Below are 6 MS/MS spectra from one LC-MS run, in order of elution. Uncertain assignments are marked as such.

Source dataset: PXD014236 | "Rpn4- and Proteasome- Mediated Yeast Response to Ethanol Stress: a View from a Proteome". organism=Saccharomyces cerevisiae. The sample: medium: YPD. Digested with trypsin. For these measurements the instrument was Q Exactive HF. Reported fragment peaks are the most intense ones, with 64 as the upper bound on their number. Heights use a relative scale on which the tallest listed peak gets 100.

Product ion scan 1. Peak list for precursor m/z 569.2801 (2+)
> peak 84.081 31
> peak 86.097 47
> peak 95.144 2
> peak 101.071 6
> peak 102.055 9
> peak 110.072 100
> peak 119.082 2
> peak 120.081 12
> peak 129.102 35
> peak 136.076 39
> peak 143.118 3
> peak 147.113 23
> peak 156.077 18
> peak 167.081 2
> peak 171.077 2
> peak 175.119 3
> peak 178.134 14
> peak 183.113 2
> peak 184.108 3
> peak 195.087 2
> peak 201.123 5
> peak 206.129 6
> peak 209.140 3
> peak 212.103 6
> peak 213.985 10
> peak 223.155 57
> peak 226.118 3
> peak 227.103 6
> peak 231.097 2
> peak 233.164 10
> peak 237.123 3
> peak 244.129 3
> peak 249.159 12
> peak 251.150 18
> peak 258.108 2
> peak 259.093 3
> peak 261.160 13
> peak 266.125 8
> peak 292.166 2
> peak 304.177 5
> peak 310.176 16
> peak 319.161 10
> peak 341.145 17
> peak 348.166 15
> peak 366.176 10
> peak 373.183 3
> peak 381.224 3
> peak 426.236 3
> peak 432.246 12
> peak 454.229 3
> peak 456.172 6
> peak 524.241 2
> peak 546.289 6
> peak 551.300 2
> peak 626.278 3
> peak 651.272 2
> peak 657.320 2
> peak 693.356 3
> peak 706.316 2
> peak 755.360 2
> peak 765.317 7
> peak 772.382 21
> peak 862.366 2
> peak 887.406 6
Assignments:
- 147.11: y_1 +K
- 319.16: y_3 +GD
- 432.25: y_4 +L
- 546.29: y_5 +N
- 772.38: y_7 +PE
- 887.41: y_8 +D
- 251.15: b_2 +HI
- 366.18: b_3 +D
- 706.32: b_6 +PEN
- 129.10: y_1-H2O
- 244.13: y_2-H2O
- 657.32: y_6-H2O
- 755.36: y_7-NH3
- 348.17: b_3-H2O
- 223.16: a_2
- 227.10: int(PE)
- 341.15: int(PEN)
- 454.23: int(PENL)
- 456.17: int(DPEN)
- 626.28: int(PENLGD)
- 84.08: imm K-NH3
- 86.10: imm L/I
- 102.06: imm E
- 110.07: imm H
Candidates: {"HIDPENLGDK": "99%"}
Calculated mass: 1136.5462 Da
Share of listed intensity explained: 64%
Species: Saccharomyces cerevisiae
Neutral mass: 1136.546 Da
Peptide ends: one end was not made by the enzyme
Order not fixed by the main ion series: H1-I2, P4-E5, G8-D9

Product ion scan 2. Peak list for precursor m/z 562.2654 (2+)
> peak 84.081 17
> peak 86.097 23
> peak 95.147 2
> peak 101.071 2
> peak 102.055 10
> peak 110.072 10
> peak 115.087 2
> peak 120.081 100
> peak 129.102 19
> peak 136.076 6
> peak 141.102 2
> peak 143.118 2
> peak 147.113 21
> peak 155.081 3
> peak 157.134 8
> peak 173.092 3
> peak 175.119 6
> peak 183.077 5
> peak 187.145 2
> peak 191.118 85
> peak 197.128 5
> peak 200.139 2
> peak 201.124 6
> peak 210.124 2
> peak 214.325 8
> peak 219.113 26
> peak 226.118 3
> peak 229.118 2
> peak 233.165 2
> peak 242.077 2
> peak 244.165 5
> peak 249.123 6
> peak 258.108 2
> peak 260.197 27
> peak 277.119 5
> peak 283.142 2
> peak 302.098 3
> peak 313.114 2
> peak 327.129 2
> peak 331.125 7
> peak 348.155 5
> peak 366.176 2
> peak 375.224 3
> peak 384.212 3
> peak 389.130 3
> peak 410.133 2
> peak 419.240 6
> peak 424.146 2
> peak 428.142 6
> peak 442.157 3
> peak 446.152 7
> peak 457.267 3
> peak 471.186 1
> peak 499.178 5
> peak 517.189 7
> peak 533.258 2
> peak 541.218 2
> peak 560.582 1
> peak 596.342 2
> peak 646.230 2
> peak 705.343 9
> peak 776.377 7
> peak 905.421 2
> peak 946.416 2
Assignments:
- 147.11: y_1 +K
- 260.20: y_2 +I
- 375.22: y_3 +D
- 705.34: y_7
- 776.38: y_8 +A
- 905.42: y_9 +E
- 219.11: b_2 +AF
- 348.16: b_3 +E
- 129.10: y_1-H2O
- 191.12: a_2
- 201.12: int(DI-CO)
- 229.12: int(DI)
- 249.12: int(FE-CO)
- 258.11: int(EAG)
- 277.12: int(FE)
- 302.10: int(DAD)
- 331.13: int(AGSD)
- 389.13: int(SDAD)
- 84.08: imm K-NH3
- 86.10: imm L/I
- 102.06: imm E
- 120.08: imm F
Candidates: {"AFEAGSDADIK": "99%"}
Calculated mass: 1122.5193 Da
Share of listed intensity explained: 73%
Species: Saccharomyces cerevisiae
Neutral mass: 1122.516 Da
Peptide ends: one end was not made by the enzyme
Order not fixed by the main ion series: A1-F2, G5-A8

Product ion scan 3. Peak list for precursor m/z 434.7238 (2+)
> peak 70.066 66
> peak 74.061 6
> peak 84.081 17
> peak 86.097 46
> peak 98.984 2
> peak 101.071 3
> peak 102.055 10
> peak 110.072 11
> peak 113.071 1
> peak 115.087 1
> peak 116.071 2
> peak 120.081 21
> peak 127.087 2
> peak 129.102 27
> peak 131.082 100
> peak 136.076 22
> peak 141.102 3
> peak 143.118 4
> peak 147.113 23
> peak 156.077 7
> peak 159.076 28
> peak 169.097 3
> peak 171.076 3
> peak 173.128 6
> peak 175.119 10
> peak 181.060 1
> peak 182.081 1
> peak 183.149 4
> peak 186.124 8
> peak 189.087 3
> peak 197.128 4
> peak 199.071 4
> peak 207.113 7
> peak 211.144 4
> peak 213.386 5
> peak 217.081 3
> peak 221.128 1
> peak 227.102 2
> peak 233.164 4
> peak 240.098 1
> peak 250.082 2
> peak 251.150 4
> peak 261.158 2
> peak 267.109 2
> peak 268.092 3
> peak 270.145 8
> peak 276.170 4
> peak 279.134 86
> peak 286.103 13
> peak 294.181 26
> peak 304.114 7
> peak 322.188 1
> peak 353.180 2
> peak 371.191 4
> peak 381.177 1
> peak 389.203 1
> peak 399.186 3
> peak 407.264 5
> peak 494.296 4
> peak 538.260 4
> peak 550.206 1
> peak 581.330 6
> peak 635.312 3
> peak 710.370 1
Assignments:
- 147.11: y_1 +K
- 294.18: y_2 +F
- 407.26: y_3 +L
- 494.30: y_4 +S
- 581.33: y_5 +S
- 710.37: y_6 +E
- 159.08: b_2 +SA
- 129.10: y_1-H2O
- 276.17: y_2-H2O
- 131.08: a_2
- 286.10: int(ESS-H2O)
- 304.11: int(ESS)
- 84.08: imm K-NH3
- 86.10: imm L/I
- 102.06: imm E
- 120.08: imm F
Candidates: {"SAESSLFK": "99%"}
Calculated mass: 867.4338 Da
Share of listed intensity explained: 51%
Species: Saccharomyces cerevisiae
Neutral mass: 867.433 Da
Peptide ends: one end was not made by the enzyme
Order not fixed by the main ion series: S1-A2

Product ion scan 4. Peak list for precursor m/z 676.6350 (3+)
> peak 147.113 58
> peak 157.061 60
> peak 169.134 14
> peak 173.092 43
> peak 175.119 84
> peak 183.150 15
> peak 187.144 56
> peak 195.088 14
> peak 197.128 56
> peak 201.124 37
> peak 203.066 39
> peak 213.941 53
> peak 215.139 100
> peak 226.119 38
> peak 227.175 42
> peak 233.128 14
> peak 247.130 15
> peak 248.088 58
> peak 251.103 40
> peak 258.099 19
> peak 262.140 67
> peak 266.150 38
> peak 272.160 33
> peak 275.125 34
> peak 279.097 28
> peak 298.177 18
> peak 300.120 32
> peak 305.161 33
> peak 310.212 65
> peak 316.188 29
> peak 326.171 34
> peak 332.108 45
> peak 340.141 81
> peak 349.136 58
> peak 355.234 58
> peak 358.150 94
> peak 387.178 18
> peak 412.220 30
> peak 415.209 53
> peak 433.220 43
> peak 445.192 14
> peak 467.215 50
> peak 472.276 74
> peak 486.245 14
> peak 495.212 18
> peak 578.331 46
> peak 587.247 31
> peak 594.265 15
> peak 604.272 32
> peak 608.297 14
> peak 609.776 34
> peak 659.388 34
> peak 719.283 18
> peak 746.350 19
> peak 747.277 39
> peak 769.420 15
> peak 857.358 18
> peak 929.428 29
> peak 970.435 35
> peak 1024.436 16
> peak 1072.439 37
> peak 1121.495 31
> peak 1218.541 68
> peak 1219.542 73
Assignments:
- 147.11: y_1 +K
- 262.14: y_2 +D
- 472.28: y_4 +PL
- 746.35: y_6 +NC(cam)
- 1024.44: y_8 +YD
- 1121.50: y_9 +P
- 1218.54: y_10 +P
- 609.78: y_10²⁺
- 203.07: b_2 +SD
- 1219.54: y_10 iso1
Candidates: {"SDIGYHHPPYDNC(cam)PLDK": "99%"}
Calculated mass: 2026.8843 Da
Share of listed intensity explained: 19%
Species: Saccharomyces cerevisiae
Neutral mass: 2026.883 Da
Peptide ends: one end was not made by the enzyme
Order not fixed by the main ion series: S1-D2, I3-H7, Y10-D11, N12-C13, P14-L15

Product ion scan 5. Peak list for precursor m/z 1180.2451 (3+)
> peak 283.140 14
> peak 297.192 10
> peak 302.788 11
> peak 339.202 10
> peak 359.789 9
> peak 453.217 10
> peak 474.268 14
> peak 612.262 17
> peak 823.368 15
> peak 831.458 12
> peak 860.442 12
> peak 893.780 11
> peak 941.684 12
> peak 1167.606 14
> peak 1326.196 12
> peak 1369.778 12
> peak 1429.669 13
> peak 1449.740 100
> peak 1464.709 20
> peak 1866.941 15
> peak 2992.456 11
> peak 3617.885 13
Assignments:
- 474.27: y_4
- 860.44: y_8
- 1167.61: y_11 +GIH
- 1449.74: y_14 +PGQ
- 283.14: int(PNA)
- 612.26: int(PNADVD)
Candidates: {"LVGNLDPNADVDTFTVC(cam)EKPGQGIHAVSELADR as its M+1 isotope": "55%"}
Neutral mass: 3537.713 Da (M+1 peak)

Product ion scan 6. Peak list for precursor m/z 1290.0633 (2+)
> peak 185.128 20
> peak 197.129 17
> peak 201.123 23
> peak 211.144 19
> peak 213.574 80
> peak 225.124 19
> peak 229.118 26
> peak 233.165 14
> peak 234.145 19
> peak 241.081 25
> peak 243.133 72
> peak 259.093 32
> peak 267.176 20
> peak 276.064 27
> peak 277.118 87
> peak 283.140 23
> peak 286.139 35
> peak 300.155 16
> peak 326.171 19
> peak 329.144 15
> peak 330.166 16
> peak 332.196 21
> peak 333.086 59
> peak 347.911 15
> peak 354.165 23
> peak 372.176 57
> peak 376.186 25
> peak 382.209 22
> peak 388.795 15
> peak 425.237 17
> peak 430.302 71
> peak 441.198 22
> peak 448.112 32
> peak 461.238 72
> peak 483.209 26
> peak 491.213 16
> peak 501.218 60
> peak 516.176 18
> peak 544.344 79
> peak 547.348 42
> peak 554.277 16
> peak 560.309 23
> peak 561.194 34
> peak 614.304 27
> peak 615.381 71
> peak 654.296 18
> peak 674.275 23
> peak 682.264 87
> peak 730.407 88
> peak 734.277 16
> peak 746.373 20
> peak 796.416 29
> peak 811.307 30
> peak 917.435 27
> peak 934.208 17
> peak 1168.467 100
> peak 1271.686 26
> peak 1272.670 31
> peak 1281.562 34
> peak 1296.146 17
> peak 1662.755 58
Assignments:
- 682.26: y_5
- 811.31: y_6 +E
- 1168.47: y_10
- 1281.56: y_11 +L
- 1662.76: y_15
- 276.06: b_2 +DC(cam)
- 333.09: b_3 +G
- 448.11: b_4 +D
- 561.19: b_5 +L
- 674.28: b_6 +L
- 283.14: int(PNA)
- 286.14: int(GDL)
- 382.21: int(PNAV)
Candidates: {"DC(cam)GDLLENPNAVLGSNVEC(cam)SQC(cam)K": "90%"}
Calculated mass: 2578.1098 Da
Share of listed intensity explained: 27%
Species: Saccharomyces cerevisiae
Neutral mass: 2578.112 Da
Peptide ends: one end was not made by the enzyme
Order not fixed by the main ion series: D1-C2, E7-N8, P9-V12, G14-V17, C19-K23